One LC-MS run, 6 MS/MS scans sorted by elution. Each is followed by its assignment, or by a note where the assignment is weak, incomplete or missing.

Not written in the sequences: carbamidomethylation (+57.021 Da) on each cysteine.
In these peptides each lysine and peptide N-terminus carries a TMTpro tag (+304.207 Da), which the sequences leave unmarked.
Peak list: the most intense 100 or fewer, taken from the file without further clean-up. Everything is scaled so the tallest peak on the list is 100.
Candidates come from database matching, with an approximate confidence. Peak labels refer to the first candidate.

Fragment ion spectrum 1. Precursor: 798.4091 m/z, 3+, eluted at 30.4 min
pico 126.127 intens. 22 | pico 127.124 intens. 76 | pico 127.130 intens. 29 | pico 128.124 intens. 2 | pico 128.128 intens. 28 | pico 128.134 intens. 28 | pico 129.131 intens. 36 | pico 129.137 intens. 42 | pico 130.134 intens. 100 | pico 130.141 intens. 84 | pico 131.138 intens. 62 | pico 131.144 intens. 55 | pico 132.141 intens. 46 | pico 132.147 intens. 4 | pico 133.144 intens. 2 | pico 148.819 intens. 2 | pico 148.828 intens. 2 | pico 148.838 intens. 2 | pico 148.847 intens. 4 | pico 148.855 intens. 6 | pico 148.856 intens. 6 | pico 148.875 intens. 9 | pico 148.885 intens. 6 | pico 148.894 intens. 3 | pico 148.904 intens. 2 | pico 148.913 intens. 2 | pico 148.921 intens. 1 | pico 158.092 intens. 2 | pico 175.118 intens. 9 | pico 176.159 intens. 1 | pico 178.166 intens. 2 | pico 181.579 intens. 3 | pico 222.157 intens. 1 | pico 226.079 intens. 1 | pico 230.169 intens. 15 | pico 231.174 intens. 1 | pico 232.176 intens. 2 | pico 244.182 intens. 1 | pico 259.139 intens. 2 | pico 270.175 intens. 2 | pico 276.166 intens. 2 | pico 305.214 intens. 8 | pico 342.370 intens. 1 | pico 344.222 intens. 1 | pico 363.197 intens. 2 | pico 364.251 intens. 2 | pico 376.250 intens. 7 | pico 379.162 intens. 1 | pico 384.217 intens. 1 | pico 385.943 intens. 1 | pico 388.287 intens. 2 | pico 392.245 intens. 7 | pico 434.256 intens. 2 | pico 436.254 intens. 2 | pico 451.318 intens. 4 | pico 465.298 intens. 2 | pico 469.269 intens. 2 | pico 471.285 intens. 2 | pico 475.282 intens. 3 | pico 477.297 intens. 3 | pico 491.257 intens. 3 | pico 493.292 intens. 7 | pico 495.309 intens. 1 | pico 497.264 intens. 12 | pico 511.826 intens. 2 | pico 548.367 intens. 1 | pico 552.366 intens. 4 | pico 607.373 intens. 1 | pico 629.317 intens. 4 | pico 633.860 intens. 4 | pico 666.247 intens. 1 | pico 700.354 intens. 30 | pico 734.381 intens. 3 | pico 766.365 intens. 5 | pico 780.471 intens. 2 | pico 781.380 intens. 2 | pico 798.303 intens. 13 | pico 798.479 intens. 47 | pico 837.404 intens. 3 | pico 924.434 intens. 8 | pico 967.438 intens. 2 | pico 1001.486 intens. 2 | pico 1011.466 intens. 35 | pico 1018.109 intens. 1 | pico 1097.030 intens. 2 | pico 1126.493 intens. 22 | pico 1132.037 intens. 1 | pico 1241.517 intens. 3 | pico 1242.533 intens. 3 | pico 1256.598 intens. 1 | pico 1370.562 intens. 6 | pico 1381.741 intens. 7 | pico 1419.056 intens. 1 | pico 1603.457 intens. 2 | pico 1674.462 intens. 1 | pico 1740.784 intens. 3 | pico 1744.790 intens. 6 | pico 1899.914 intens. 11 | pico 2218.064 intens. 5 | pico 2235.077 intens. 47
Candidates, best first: not identified

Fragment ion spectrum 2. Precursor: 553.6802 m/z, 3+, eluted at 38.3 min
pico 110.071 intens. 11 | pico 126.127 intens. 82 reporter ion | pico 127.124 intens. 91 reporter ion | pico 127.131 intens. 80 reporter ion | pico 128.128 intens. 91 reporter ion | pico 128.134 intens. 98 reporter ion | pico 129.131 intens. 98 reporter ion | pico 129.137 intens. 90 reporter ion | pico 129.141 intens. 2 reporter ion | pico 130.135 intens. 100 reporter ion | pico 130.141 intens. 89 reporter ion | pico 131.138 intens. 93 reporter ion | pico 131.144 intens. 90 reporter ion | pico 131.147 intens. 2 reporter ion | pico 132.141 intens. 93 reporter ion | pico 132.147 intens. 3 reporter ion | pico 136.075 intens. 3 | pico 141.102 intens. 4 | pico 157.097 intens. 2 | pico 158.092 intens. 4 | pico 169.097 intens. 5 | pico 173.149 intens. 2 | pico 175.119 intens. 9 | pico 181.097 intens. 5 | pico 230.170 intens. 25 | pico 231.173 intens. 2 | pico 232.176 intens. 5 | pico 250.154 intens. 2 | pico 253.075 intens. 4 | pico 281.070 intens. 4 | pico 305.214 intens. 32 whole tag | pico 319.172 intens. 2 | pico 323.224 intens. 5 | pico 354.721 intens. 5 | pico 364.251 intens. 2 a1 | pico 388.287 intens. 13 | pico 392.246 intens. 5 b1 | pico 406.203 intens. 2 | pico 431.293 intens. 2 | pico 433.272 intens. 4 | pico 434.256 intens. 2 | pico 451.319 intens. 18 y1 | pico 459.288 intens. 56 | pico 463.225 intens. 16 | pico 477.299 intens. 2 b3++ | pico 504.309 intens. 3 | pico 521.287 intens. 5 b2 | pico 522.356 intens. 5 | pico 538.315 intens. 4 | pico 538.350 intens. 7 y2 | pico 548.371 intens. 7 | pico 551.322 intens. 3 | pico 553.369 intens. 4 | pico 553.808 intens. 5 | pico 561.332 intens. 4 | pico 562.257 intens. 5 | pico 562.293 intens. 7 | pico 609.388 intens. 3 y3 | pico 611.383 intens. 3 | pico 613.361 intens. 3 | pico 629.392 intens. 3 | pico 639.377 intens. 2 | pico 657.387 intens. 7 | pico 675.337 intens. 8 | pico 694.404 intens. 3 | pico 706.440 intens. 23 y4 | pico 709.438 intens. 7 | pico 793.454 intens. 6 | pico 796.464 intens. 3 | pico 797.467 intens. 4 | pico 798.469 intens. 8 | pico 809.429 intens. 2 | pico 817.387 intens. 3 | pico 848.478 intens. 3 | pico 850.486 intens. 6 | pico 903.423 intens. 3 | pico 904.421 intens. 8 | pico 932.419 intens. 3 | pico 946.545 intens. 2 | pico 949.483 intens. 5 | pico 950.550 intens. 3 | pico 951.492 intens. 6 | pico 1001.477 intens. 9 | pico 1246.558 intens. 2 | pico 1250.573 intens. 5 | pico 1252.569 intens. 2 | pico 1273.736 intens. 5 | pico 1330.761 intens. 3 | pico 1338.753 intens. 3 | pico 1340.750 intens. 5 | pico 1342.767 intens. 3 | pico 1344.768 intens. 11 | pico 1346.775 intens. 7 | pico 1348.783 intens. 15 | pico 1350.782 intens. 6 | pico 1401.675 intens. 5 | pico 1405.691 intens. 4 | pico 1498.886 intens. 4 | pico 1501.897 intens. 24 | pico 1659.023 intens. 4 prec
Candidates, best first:
#1 SEKPASK: high
Explained intensity: 72%
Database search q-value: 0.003
Taxon: Mus musculus

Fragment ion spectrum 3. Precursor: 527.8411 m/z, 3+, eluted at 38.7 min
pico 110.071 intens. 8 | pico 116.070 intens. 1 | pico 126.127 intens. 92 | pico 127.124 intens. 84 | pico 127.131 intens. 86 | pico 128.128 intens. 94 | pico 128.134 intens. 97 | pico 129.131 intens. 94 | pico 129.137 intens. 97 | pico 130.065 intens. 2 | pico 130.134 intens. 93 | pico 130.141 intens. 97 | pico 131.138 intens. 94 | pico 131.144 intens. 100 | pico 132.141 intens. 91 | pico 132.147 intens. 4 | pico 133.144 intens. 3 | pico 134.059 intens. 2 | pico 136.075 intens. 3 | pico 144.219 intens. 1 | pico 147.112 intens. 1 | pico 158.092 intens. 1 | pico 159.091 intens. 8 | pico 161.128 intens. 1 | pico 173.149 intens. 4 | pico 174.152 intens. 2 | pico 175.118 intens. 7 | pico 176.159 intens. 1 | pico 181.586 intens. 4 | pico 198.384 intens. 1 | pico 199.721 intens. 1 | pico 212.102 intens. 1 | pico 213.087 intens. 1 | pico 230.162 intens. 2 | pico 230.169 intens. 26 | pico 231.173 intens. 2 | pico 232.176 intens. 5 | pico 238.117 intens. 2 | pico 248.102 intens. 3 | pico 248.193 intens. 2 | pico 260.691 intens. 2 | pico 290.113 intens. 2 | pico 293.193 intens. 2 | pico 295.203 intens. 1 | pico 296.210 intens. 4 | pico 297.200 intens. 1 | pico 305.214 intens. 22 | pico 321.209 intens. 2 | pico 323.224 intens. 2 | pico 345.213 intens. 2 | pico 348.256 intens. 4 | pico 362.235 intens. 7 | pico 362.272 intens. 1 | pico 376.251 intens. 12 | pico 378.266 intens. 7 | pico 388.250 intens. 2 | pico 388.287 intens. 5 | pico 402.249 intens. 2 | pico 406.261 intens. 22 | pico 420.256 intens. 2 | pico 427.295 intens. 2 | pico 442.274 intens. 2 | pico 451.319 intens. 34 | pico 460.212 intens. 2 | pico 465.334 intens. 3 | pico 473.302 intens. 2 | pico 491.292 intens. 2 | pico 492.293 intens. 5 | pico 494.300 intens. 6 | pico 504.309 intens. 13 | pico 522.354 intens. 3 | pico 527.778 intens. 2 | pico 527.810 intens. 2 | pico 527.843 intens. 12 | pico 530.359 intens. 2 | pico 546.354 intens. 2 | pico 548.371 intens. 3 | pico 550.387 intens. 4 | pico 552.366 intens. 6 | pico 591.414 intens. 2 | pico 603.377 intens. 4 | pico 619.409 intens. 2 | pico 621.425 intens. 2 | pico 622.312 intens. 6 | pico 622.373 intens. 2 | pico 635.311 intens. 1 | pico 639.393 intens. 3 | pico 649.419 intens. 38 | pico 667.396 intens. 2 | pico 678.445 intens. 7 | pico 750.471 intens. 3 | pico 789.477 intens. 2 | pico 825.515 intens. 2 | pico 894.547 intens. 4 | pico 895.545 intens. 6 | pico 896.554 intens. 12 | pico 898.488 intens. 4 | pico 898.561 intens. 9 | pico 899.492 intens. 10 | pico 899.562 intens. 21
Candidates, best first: unidentified

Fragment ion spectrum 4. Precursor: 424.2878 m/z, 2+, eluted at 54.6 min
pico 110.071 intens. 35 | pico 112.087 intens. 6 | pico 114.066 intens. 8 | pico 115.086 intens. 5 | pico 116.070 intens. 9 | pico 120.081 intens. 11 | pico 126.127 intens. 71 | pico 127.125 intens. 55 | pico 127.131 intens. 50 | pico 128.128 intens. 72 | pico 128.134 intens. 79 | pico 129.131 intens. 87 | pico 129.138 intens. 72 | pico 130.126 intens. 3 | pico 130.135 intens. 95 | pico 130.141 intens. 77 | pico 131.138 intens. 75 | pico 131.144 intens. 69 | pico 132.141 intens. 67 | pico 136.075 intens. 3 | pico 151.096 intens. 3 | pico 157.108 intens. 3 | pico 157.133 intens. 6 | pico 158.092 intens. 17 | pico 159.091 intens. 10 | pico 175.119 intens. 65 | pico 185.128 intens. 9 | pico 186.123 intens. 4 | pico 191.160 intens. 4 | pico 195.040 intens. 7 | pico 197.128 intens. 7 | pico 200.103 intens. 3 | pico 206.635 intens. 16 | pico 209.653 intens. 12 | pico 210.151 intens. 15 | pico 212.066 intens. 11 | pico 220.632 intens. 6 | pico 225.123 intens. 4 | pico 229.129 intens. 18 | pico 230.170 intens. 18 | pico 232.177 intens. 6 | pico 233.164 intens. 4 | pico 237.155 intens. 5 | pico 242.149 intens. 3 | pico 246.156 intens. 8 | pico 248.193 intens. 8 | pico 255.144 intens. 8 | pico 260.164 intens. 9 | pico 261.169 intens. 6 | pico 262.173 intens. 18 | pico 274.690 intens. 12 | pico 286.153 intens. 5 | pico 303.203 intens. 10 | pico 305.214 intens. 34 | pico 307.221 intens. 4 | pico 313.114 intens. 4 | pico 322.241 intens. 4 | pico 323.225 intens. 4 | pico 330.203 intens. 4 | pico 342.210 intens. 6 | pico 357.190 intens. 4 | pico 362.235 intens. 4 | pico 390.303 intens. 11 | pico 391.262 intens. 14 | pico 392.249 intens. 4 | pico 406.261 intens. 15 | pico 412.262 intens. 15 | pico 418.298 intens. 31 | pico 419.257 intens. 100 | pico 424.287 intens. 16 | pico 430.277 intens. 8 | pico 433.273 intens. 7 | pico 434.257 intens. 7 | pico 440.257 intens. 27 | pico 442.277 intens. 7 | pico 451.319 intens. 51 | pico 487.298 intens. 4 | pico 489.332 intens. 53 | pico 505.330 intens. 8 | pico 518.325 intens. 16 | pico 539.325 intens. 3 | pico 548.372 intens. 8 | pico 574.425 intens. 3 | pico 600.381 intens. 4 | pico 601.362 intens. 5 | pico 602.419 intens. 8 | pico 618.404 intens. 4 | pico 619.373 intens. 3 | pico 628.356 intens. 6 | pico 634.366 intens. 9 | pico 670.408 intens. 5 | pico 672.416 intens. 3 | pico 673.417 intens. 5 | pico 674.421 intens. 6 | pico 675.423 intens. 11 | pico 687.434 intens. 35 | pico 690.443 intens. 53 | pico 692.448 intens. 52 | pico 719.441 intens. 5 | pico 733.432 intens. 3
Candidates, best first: unidentified

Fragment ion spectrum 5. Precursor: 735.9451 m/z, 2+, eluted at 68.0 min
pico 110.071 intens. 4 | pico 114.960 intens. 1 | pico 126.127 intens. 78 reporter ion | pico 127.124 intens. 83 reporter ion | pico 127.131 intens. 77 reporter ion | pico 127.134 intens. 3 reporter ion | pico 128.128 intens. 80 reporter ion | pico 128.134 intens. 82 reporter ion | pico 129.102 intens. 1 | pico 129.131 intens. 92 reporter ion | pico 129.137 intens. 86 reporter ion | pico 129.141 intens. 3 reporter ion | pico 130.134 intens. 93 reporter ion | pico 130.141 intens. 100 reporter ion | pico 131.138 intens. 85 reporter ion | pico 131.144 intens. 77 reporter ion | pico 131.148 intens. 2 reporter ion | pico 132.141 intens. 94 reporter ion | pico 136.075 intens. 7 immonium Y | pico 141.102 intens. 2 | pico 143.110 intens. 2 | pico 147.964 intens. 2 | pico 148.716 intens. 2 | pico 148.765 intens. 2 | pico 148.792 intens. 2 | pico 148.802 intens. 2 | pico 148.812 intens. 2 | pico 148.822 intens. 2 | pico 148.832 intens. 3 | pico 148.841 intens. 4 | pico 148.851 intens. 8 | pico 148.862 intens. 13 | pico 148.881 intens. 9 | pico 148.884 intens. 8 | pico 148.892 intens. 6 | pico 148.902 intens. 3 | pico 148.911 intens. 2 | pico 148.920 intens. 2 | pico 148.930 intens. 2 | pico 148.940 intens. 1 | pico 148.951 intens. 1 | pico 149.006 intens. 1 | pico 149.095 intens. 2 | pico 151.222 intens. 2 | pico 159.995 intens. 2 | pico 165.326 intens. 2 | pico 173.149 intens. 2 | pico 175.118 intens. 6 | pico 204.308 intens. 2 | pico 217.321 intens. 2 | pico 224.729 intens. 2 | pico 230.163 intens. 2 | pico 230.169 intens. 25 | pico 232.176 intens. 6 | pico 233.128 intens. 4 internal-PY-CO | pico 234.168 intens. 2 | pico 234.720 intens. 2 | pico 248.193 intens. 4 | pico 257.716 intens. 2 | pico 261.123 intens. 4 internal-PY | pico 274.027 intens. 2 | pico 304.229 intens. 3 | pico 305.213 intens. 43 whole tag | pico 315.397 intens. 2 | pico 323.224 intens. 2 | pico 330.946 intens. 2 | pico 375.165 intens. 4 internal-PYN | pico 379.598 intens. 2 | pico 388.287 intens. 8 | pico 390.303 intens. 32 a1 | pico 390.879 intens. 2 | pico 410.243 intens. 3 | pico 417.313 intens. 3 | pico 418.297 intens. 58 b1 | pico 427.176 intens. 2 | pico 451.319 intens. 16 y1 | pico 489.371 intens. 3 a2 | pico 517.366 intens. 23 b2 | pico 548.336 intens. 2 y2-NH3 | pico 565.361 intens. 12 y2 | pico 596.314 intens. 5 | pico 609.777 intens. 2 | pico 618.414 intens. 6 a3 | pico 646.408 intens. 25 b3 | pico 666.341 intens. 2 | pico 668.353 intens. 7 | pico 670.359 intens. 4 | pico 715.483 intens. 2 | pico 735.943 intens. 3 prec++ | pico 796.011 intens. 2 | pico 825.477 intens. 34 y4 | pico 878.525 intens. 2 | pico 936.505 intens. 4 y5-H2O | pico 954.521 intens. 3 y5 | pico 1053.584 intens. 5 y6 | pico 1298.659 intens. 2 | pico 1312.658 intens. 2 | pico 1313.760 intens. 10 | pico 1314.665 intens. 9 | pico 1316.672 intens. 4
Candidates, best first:
#1 IVEPYNK: low

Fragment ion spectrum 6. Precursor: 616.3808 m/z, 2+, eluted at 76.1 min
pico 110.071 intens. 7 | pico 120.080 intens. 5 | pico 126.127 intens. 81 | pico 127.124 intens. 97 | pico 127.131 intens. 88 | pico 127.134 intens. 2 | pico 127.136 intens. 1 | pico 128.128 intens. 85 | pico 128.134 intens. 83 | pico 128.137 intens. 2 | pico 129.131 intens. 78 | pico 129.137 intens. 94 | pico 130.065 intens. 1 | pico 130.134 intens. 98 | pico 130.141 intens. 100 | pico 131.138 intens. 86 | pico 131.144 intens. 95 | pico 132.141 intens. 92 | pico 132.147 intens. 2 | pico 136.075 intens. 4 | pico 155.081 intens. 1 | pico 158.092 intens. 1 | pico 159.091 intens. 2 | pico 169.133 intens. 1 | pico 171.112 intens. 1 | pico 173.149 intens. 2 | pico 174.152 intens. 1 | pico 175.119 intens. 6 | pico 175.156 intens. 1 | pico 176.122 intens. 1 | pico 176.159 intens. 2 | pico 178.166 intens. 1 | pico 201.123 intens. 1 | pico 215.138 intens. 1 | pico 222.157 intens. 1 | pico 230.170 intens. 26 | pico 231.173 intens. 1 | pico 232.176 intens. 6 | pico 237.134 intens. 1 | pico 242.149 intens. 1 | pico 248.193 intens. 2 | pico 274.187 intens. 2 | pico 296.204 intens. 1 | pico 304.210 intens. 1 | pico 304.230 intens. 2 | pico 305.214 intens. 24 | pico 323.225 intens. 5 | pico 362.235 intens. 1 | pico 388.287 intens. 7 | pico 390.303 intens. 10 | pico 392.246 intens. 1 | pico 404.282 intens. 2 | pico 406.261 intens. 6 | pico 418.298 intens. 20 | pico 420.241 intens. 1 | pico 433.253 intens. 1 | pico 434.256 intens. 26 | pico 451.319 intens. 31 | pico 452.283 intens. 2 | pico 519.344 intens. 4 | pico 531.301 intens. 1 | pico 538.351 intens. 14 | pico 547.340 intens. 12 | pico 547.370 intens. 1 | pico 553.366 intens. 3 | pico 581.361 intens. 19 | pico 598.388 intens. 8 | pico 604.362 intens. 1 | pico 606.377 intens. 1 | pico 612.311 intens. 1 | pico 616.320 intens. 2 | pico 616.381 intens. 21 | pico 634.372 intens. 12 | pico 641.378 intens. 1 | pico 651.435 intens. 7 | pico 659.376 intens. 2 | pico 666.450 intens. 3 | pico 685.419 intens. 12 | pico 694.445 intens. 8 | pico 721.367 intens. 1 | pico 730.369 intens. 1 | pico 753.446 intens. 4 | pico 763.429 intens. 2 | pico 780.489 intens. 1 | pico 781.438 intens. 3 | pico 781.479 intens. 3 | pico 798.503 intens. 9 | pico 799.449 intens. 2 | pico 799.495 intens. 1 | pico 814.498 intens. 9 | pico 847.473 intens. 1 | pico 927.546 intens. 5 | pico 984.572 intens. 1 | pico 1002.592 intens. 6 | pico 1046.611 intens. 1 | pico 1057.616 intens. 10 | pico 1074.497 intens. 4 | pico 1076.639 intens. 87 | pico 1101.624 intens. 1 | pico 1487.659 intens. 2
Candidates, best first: no reliable match

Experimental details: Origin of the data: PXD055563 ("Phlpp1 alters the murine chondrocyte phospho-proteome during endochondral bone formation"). Source species: Mus musculus. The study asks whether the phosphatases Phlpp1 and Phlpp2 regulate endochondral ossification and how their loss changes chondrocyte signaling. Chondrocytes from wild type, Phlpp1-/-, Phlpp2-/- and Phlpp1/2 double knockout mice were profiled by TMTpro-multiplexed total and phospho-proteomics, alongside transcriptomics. Sample details: material: chondrocytes; extract: total protein (unenriched); fraction: 10. Proteins were digested with trypsin. Tandem mass spectra were obtained on Orbitrap Fusion Lumos.